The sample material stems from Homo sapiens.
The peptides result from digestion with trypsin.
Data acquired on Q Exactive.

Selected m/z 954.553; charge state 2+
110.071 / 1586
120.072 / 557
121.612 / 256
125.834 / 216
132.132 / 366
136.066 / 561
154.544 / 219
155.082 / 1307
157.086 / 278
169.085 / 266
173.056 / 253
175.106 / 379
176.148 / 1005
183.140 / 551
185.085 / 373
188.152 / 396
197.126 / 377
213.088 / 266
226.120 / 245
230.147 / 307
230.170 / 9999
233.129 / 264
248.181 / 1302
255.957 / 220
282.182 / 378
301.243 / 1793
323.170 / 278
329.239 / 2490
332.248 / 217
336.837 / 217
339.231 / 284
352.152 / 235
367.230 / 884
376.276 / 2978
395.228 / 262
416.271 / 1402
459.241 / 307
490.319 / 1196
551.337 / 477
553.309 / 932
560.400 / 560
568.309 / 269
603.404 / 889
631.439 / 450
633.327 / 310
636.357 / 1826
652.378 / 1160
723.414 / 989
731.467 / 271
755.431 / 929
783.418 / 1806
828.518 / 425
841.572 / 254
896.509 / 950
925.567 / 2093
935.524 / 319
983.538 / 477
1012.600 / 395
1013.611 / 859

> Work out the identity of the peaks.
230.170: whole tag
376.276: y1
329.239: b1
925.567: y6
636.357: b4
783.418: b5
301.243: a1
416.271: b2
490.319: y2
896.509: b6
755.431: a5
603.404: y3
983.538: b7
551.337: a3
828.518: y5
1012.600: y7
323.170: int PPQ
731.467: y4
395.228: int LSPP

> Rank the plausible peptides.
[TMT6plex]-VSYGFLSPPQLNK[TMT6plex]
How sure: very high

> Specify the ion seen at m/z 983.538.
The signal at m/z 983.538 is annotated b7: the first 7 residues (VSYGFLS), charge 1+.

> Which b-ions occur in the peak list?
b1, b2, b4, b5, b6 and b7.

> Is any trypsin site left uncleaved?
Count: 0.